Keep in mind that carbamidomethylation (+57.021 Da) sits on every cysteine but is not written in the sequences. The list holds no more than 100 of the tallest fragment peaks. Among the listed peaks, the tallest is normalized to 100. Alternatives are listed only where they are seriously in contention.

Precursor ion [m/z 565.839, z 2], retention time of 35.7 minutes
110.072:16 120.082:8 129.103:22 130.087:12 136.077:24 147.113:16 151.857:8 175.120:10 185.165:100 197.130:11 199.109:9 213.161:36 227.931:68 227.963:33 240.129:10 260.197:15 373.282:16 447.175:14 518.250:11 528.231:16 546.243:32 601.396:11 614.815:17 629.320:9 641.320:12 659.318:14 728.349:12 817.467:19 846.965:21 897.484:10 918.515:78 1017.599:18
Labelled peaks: y1 +K 147.113, y2 +I 260.197, y3 +I 373.282, y5 +EV 601.396, y7 +SE 817.467, y8 +T 918.515, b2 +IV 213.161, b6 659.318, y1-H2O 129.103, y1-NH3 130.087, b6-H2O 641.320, a2 185.165, internal TSEE 447.175
Sequence: IVTSEEVIIK
Confidence in the match: firm, 99%
PTMs: none
Chemical formula: C51H91N11O17
Bond coverage: 7 of 9
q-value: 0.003
Precursor neutral mass: 1129.663 Da
Order not fixed by the main ion series: I1-V2, S4-E5

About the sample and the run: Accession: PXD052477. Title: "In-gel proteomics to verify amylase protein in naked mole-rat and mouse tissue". Organisms in this study: Mus musculus and Heterocephalus glaber. The sample: extract: in-gel tryptic digest. Digest: trypsin. Instrument = Orbitrap Exploris 480; fragmentation = HCD.